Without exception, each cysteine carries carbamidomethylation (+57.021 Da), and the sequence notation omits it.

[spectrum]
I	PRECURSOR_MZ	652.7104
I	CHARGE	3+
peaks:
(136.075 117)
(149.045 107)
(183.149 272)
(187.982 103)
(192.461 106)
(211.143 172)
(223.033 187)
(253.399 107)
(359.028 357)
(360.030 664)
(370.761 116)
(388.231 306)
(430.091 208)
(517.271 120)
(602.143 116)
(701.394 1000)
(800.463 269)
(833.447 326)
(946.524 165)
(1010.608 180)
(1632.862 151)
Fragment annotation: 388.231 y4, 517.271 y5 +E, 701.394 y7 +AL, 800.463 y8 +V, 1010.608 y10 +PL, 833.447 b7, 946.524 b8 +I, 183.149 int IP-CO, 211.143 int IP, 136.075 immonium Y
Best hit: YGIKEELIPLVALEGVGR
Estimated confidence: highly likely
Modified residues: none
Formula: C90H150N22O26
Intensity explained: 57%
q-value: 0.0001
Protein's organism: Nitrososphaera viennensis
Observed mass: 1955.109 Da
Residues the ladder does not order: Y1-L7, P9-L10, A12-L13, G15-R18

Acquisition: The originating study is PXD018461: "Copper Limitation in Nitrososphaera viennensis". organism=Nitrososphaera viennensis EN76. Sample conditions: strain: EN76; material: cells; treatment: copper limitation (TETA chelator); time: 13 days; extract: TRIzol protein extract. The proteins were cleaved with trypsin. MS/MS acquired on Q Exactive Plus. Charge deconvolution was applied to those fragments whose charge was readable.